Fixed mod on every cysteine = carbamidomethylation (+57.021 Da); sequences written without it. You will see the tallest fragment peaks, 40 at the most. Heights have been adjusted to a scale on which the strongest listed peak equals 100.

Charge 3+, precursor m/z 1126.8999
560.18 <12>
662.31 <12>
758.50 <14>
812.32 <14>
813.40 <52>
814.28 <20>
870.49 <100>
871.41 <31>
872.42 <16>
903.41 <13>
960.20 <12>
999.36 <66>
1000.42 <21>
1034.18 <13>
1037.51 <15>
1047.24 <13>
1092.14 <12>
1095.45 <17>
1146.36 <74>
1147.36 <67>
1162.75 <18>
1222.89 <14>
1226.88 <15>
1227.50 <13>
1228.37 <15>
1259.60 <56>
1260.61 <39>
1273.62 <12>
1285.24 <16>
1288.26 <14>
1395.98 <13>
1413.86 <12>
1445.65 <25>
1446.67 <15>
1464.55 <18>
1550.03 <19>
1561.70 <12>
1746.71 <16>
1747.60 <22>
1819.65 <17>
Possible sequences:
#1 ALLDFEDK(+8.01)DGDK(+8.01)VVAGDEWLFEGPGTYIPR(+10.01) | probable
Mods: a heavy SILAC label on K8, a heavy SILAC label on K12 and a heavy SILAC label on R30 | Chemical formula: C135[13C]18H226N28[15N]8O49 | Theoretical neutral mass: 3377.6666 Da | Error: +3.3 ppm | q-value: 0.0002 | Source protein: Major vault protein (MVP, Q14764) | Protein's organism: Homo sapiens | Precursor neutral mass: 3377.678 Da | Residues whose order the peaks leave open: A1-F5, E6-D7, K8-D9, G10-D11, K12-V14, G16-D17, P24-R30
Peak labels:
- 813.40: y7
- 870.49: y8
- 999.36: y9
- 1146.36: y10
- 1259.60: y11
- 1445.65: y12
- 1746.71: y15
- 1162.75: y21^2+
- 1288.26: y23^2+
- 560.18: b5
- 1227.50: b11
- 1561.70: b14
- 903.41: b17^2+
- 1037.51: b9-18
- 1095.45: b10-17
- 814.28: y7 M+1
- 871.41: y8 M+1
- 1000.42: y9 M+1
- 1147.36: y10 M+1
- 1260.61: y11 M+1
- 1446.67: y12 M+1

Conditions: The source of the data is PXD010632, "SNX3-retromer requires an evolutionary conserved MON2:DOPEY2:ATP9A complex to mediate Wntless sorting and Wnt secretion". Species sampled: Homo sapiens. The study identifies interaction partners of the retromer-associated sorting nexin SNX3 in human cells to understand how SNX3-retromer sorts the Wnt chaperone Wntless. GFP, GFP-SNX3 and GFP-SNX12 expressing RPE-1 cells were SILAC-labelled, immunoisolated with GFP traps, pooled and analysed together in one multiplexed LC-MS/MS dataset. Experimental condition: strain: RPE-1; material: cell lysate; extract: GFP nanotrap immunoprecipitation; silac channels: GFP (light), GFP-SNX3 (medium), GFP-SNX12 (heavy). Proteins were cut into peptides with trypsin. Data were collected with CID fragmentation on LTQ Orbitrap Velos. Fragment masses are of low resolution, good to about 0.5 m/z.